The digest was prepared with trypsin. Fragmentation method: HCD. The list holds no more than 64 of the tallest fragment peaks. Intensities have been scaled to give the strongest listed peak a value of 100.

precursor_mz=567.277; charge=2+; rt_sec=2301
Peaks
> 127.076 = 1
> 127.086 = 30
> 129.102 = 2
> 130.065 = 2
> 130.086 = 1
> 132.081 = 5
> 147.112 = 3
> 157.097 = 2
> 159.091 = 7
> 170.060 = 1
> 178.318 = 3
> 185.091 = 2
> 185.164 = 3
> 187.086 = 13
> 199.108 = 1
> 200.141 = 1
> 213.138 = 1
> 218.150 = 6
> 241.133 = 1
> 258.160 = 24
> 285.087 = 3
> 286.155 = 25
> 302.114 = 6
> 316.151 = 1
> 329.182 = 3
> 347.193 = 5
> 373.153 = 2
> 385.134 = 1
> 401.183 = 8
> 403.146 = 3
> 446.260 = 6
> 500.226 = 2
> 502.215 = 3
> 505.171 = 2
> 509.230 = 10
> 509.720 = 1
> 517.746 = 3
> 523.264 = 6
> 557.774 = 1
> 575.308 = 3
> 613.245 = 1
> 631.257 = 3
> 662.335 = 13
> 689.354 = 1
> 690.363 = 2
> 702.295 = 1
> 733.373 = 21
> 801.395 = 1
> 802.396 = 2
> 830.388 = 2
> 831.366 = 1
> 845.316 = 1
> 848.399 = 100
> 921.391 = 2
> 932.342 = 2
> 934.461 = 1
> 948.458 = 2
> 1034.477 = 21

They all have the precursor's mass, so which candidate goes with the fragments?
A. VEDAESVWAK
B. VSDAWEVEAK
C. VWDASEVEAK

Answer: C

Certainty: confident, 99%
Identified fragments:
- 147.112: y1+
- 218.150: y2+
- 347.193: y3+
- 446.260: y4+
- 575.308: y5+
- 662.335: y6+
- 733.373: y7+
- 848.399: y8+
- 1034.477: y9+
- 517.746: y9++
- 286.155: b2+
- 401.183: b3+
- 129.102: y1-H2O+
- 130.086: y1-NH3+
- 200.141: y2-H2O+
- 329.182: y3-H2O+
- 830.388: y8-H2O+
- 831.366: y8-NH3+
- 509.230: y9-NH3++
- 258.160: a2+
- 302.114: int. WD
- 316.151: int. SEV
- 373.153: int. WDA
- 403.146: int. DASE
- 159.091: immonium W